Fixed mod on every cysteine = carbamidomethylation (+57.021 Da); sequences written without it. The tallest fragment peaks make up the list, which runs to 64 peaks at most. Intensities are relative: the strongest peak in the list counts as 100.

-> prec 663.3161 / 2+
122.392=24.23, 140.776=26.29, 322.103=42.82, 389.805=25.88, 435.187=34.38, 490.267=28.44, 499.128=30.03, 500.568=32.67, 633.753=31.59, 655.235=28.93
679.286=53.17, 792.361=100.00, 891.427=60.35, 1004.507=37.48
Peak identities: 322.103 is b3, 435.187 is b4, 679.286 is y6, 792.361 is y7, 891.427 is y8, 1004.507 is y9
Proposed peptides:
- SSM[Oxidation]LVLDSSNEK, very likely
Chemical formula: C53H92N14O23S | Theoretical neutral mass: 1324.6180 Da | Share of listed intensity explained: 59% | Bonds covered: 4 of 11 | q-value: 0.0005

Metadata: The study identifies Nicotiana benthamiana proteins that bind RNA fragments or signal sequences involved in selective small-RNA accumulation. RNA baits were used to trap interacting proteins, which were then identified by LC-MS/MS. The sample: organism: Nicotiana benthamiana. Proteins were subjected to digestion with trypsin. The instrument in this experiment was Orbitrap Exploris 480; ions were fragmented by HCD.